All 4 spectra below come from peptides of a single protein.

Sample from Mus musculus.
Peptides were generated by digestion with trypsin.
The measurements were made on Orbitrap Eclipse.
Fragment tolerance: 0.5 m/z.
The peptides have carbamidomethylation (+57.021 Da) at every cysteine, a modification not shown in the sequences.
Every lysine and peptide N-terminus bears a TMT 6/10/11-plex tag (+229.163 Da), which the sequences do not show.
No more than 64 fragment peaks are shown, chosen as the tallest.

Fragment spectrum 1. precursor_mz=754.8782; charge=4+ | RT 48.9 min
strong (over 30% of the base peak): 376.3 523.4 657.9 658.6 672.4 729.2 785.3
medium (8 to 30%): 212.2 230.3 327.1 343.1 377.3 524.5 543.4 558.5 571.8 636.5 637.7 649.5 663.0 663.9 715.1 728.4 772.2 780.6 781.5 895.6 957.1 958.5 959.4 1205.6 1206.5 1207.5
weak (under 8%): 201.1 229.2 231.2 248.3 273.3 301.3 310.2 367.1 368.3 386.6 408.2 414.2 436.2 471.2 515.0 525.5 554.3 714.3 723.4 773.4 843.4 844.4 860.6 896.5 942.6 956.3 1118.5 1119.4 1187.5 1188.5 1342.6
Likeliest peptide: ALENDADCSHLLPMNPNDGSLFK 99%
Ions assigned: 273.3 a1, 301.3 b1, 376.3 y1, 377.3 y1+i, 523.4 y2, 524.5 y2+i, 543.4 b3, 636.5 y3, 637.7 y3+i, 723.4 y4, 728.4 b11²⁺, 780.6 y5, 785.3 b12²⁺, 843.4 b6, 895.6 y6, 896.5 y6+i, 956.3 b15²⁺, 958.5 b7, 959.4 b7+i, 1118.5 b8, 1119.4 b8+i, 1187.5 b9-H2O, 1188.5 b9-NH3, 1205.6 b9, 1206.5 b9+i, 1342.6 b10

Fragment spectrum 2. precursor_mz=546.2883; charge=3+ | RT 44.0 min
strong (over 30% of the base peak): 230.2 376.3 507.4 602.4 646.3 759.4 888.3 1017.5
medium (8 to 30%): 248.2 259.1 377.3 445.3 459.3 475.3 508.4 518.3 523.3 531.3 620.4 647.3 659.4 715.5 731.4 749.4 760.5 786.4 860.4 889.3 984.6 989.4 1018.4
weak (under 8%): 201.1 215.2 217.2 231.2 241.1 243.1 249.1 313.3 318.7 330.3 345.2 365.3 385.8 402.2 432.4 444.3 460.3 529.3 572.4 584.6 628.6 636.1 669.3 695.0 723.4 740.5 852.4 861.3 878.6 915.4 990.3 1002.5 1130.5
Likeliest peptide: DGEDLEELMK 99%
Ions assigned: 345.2 b1, 376.3 y1, 377.3 y1+i, 402.2 b2, 507.4 y2, 508.4 y2+i, 531.3 b3, 602.4 y3-H2O, 620.4 y3, 646.3 b4, 647.3 b4+i, 731.4 y4-H2O or a5, 749.4 y4, 759.4 b5, 760.5 b5+i, 860.4 a6 or y5-H2O, 878.6 y5, 888.3 b6, 889.3 b6+i, 1017.5 b7, 1018.4 b7+i, 1130.5 b8

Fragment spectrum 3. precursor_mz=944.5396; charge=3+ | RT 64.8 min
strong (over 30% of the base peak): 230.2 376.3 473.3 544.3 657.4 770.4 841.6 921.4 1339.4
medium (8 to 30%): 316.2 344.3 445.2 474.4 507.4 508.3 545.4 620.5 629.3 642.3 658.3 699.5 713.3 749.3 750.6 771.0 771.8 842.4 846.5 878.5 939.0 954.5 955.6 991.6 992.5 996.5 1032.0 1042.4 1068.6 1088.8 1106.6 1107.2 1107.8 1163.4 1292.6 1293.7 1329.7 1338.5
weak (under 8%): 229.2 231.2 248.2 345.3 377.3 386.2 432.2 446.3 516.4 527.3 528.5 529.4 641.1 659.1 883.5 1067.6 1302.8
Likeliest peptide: NEALIALLKDGEDLEELMK 99%
Ions assigned: 316.2 a1, 344.3 b1, 376.3 y1, 377.3 y1+i, 445.2 a2, 473.3 b2, 474.4 b2+i, 507.4 y2, 516.4 a3, 527.3 b3-NH3, 544.3 b3, 545.4 b3+i, 620.5 y3, 657.4 b4, 658.3 b4+i, 713.3 b9²⁺, 749.3 y4, 770.4 b5 or b10²⁺, 841.6 b6, 842.4 b6+i, 878.5 y5, 921.4 b13²⁺, 954.5 b7, 955.6 b7+i, 991.6 y6, 992.5 y6+i, 996.5 y13²⁺, 1032.0 y14²⁺, 1042.4 b15²⁺, 1067.6 b8, 1106.6 y7 or b16²⁺, 1163.4 b17²⁺, 1292.6 y9, 1293.7 y9+i

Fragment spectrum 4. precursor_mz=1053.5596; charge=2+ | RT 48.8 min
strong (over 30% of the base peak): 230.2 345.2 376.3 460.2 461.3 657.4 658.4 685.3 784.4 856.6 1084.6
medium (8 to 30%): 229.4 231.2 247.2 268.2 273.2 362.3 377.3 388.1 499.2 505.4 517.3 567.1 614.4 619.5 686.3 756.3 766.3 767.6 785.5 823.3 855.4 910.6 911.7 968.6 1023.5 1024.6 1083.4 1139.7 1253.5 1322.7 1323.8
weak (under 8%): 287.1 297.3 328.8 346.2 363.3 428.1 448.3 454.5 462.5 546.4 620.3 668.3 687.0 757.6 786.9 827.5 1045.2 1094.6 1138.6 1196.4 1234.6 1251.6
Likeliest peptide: DDGPAVAIDLSGFNEK 99%
Ions assigned: 345.2 b1, 376.3 y1, 377.3 y1+i, 460.2 b2, 461.3 b2+i, 499.2 b3-H2O, 505.4 y2, 517.3 b3, 614.4 b4, 619.5 y3, 620.3 y3+i, 657.4 a5, 668.3 b5-NH3, 685.3 b5, 686.3 b5+i, 756.3 a6, 766.3 y4 or b6-H2O, 784.4 b6, 823.3 y5, 827.5 a7, 855.4 b7, 910.6 y6, 968.6 b8, 1023.5 y7, 1083.4 b9, 1138.6 y8, 1234.6 y9-NH3, 1251.6 y9, 1322.7 y10, 1323.8 y10+i

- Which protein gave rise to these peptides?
  Plastin-1 (Pls1, Q3V0K9).

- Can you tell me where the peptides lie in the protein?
  ALENDADCSHLLPMNPNDGSLFK (135-157), NEALIALLKDGEDLEELMK (247-265), DGEDLEELMK (256-265), DDGPAVAIDLSGFNEK (315-330).

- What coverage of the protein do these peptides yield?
  Together they cover 58 out of 630 residues (9%).